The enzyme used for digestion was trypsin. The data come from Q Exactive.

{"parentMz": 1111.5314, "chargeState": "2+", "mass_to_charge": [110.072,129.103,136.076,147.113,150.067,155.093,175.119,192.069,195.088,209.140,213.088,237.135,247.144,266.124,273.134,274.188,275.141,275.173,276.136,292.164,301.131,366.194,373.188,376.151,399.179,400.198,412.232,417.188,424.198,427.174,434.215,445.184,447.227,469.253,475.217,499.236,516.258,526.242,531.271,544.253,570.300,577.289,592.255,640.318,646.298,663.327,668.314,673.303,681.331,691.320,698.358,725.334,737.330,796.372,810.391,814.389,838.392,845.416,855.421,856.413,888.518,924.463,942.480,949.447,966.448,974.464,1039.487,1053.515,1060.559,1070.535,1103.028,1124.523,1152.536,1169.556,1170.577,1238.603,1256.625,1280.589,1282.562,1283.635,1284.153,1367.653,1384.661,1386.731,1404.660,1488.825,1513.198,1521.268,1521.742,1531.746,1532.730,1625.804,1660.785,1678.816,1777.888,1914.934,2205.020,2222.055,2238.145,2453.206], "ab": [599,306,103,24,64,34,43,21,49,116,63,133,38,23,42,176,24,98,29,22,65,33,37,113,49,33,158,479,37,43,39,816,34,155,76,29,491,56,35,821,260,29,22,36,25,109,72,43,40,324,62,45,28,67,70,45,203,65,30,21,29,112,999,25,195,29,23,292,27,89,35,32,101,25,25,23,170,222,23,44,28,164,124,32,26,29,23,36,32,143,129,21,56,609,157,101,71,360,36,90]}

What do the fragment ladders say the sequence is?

The neutral mass calculated from the precursor m/z 1111.5314 and charge 2+ is 2221.048 Da.

Start at 19.018 (water plus a proton) and follow the y series from the C-terminus:
y1 147.113: +128.095 = K
y? 275.173: +128.060 = a gap that could be Q, or A + G
y? 412.232: +137.059 = H
y? 469.253: +57.021 = G
y? 570.300: +101.047 = T
y? 698.358: +128.058 = Q
y? 845.416: +147.058 = F
y? 942.480: +97.064 = P
y? 1070.535: +128.055 = Q
y? 1256.625: +186.090 = W
y? 1531.746: +275.121 = a gap that could be F + Q, or K + M(+15.99)
y? 1678.816: +147.070 = F
y? 1777.888: +99.072 = V
y? 1914.934: +137.046 = H
Gap from the last y ion to MH+: 307.12 = residues not identified by this step

b series from the N-terminal end, starting value H+ (1.007):
b? 445.184: +444.177 = residues not identified by this step
b? 544.253: +99.069 = V
b? 691.320: +147.067 = F
b? 838.392: +147.072 = F
b? 966.448: +128.056 = Q
b? 1152.536: +186.088 = W
b? 1280.589: +128.053 = Q

What the steps support is [307.12 Da]HVFFQWQPFQTGH[128.060 Da]K; they leave the rest open.

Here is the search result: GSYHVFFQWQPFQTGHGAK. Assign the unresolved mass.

307.12: GSY, 307.117 by calculation
128.060: GA, 128.059 by calculation
Peptide mass: 2221.049 Da (calculated).

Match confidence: near certain
Explained peaks:
immonium H 110.072
y1-H2O 129.103
immonium Y 136.076
y1 147.113
internal GH 195.088
internal HV-CO 209.140
internal HV 237.135
internal VF 247.144
internal HGA 266.124
internal YH-CO 273.134
y3 275.173
internal FQ 276.136
internal YH 301.131
internal QPF 373.188
internal YHV 400.198
y4 412.232
a4 417.188
internal QTGH 424.198
b4-H2O 427.174
b4 445.184
y5 469.253
a5 516.258
b5-H2O 526.242
internal HVFF 531.271
b5 544.253
y6 570.300
a6 663.327
internal PFQTGH 668.314
b6-H2O 673.303
y7-NH3 681.331
b6 691.320
y7 698.358
a7 810.391
b7 838.392
y8 845.416
y9-H2O 924.463
y9 942.480
b8 966.448
b16^2 974.464
y10-NH3 1053.515
y10 1070.535
parent-NH3^2 1103.028
b9 1152.536
y11-H2O 1238.603
y11 1256.625
b10 1280.589
y12-NH3 1367.653
y12 1384.661
y13 1531.746
y14-H2O 1660.785
y14 1678.816
y15 1777.888
y16 1914.934
parent 2222.055